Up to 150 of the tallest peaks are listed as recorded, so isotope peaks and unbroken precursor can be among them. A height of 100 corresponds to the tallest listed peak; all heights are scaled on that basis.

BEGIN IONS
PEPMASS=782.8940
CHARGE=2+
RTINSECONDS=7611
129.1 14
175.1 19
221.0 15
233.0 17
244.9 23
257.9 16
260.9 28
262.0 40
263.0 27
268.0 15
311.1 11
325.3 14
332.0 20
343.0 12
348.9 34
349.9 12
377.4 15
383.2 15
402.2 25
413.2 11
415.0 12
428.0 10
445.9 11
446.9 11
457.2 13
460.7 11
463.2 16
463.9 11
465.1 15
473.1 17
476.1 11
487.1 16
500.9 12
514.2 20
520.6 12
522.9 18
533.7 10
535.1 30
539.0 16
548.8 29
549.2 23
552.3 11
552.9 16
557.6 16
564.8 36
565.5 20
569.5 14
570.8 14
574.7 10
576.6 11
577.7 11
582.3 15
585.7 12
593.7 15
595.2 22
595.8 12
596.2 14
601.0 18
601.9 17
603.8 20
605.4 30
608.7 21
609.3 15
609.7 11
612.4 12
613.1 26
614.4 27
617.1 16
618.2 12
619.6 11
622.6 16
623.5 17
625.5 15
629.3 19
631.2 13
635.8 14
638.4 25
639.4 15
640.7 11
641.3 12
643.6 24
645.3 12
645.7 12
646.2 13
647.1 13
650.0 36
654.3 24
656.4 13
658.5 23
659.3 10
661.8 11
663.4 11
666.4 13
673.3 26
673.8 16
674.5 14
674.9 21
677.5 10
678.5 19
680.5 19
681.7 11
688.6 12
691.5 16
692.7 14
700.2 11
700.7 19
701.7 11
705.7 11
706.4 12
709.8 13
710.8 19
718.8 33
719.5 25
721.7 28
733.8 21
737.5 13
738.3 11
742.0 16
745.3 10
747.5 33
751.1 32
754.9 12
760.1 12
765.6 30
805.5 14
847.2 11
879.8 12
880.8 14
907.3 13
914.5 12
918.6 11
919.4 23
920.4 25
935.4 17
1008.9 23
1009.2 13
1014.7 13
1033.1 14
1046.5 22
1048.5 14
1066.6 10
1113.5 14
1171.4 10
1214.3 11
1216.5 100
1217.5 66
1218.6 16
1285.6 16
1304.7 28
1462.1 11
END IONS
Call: M(ox)NSPSLDAFLAGVAR
Probability: 0.99
PTMs: oxidation on M1 | Monoisotopic mass: 1563.7715 Da | Mass error: +1.2 ppm | Explained intensity: 15% | From protein: Glutamate dehydrogenase (gdhA2, Q0JZU7) | Species: Cupriavidus necator | Measured neutral mass: 1563.773 Da | Order taken from the database: M1-N2, S5-L6, D7-L10, G12-A14
Fragment assignments: y1 175.1; y4 402.2; y5 473.1; y9 919.4; y12 1216.5; b2 262.0; b3 348.9; b4 445.9; b6 646.2; b2-NH3 244.9; b3-NH3 332.0; b4-H2O 428.0; y12 M+1 1217.5

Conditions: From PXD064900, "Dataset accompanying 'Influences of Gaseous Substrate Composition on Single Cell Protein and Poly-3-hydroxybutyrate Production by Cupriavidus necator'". Sample organism: Cupriavidus necator H16. The peptides result from digestion with trypsin. The instrument was Orbitrap Fusion Lumos. Fragment masses are of low resolution, good to about 0.5 m/z.